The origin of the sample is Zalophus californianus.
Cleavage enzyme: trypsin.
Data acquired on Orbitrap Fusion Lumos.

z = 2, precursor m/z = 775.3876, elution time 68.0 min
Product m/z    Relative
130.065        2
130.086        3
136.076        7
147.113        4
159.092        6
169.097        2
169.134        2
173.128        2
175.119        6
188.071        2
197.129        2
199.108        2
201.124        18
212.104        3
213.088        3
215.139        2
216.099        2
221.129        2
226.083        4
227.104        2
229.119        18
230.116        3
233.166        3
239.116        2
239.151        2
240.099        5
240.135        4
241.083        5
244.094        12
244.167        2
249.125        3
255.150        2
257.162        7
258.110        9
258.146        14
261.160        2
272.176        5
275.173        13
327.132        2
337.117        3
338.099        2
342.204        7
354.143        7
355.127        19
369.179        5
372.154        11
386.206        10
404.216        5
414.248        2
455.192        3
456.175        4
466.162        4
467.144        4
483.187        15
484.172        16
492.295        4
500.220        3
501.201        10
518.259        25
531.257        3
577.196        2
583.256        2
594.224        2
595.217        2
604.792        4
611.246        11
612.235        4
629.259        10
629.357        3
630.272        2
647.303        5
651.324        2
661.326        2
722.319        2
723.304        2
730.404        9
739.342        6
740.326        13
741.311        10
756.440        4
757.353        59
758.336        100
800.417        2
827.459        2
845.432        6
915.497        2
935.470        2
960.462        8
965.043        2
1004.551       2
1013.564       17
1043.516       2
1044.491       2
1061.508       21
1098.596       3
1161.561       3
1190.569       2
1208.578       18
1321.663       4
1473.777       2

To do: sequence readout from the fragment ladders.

The neutral mass is 1548.761 Da for the 2+ precursor at m/z 775.3876.

With water plus a proton (19.018) as the starting point, the y ladder from the C-terminus reads:
y1 175.119: +156.101 = R
y(n) 492.295: +317.176 = an unread stretch
y(n) 629.357: +137.062 = H
y(n) 730.404: +101.047 = T
y(n) 845.432: +115.028 = D
y(n) 960.462: +115.030 = D
y(n) 1061.508: +101.046 = T
y(n) 1208.578: +147.070 = F
y(n) 1321.663: +113.085 = L/I
How far from the last y ion to MH+? 228.10 = a gap, perhaps D + L/I, or E + V, or M + P, or N + N

b-ion series, N-terminus onward, starting at 1.007 (a proton):
b2 229.119: +228.112 = a gap, perhaps D + L/I, or E + V, or M + P
b3 342.204: +113.085 = L/I

So far the sequence reads [228.112]LFTDDTH[317.176]R, with masses in place of the unread parts. Any L could be I.

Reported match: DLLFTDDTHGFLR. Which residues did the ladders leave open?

The gap of 228.112 is DL, calculated 228.111.
The gap of 317.176 is GFL, calculated 317.174.
Whole peptide: calculated 1548.757 Da, measured 1548.761.

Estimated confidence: 0.99
Assignments:
1061.508,y9
201.124,a2
1208.578,y10
229.119,b2
730.404,y6
960.462,y8
342.204,b3
175.119,y1
845.432,y7
604.792,y10++
1321.663,y11
492.295,y4
531.257,y9++
629.357,y5
1190.569,y10-H2O
1044.491,y9-NH3